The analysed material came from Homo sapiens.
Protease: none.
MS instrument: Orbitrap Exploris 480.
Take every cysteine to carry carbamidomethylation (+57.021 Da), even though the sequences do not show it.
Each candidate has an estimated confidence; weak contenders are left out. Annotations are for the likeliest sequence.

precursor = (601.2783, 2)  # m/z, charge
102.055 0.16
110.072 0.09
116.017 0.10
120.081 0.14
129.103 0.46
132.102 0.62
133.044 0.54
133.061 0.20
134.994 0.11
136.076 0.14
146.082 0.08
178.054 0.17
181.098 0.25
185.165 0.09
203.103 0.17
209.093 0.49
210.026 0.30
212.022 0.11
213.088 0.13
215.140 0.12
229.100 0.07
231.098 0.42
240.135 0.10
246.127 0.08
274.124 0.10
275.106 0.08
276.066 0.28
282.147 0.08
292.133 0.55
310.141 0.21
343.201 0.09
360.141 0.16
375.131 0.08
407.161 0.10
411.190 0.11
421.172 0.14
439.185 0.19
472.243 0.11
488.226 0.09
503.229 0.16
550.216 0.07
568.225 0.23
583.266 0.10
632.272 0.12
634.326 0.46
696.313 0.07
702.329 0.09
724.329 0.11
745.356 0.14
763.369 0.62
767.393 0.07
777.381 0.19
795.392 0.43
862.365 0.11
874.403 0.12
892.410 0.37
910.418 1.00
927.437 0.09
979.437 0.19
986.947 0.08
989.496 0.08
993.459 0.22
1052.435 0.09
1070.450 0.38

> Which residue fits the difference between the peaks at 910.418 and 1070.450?
The separation is 160.032, consistent with cysteine (C) with carbamidomethylation at residue mass 160.031.

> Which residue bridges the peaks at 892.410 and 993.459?
The distance between the peaks is 101.049, which fits the residue mass of threonine (T), 101.048.

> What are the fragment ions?
132.102 (y1), 292.133 (y2), 407.161 (y3), 634.326 (y5), 763.369 (y6), 892.410 (y7), 993.459 (y8), 209.093 (b2), 310.141 (b3), 439.185 (b4), 568.225 (b5), 795.392 (b7), 910.418 (b8), 1070.450 (b9), 274.124 (y2-H2O), 745.356 (y6-H2O), 874.403 (y7-H2O), 421.172 (b4-H2O), 550.216 (b5-H2O), 777.381 (b7-H2O), 1052.435 (b9-H2O), 181.098 (a2), 282.147 (a3), 411.190 (a4), 767.393 (a7), 203.103 (TE-CO internal), 213.088 (TE-H2O internal), 231.098 (TE internal), 276.066 (DC internal), 343.201 (KVD internal), 360.141 (TEE internal), 472.243 (EKVD internal), 503.229 (KVDC internal), 102.055 (imm(E)), 133.044 (imm(C(cam)))

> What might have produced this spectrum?
(-17.03)-QPTEEKVDCI [0.99]

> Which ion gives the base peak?
Ion: b8. m/z: 910.418. Corresponds to the first 8 residues (QPTEEKVD), charge 1+.

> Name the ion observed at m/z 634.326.
The peak at m/z 634.326 is the ion y5, which here means the last 5 residues (KVDCI), charge 1+.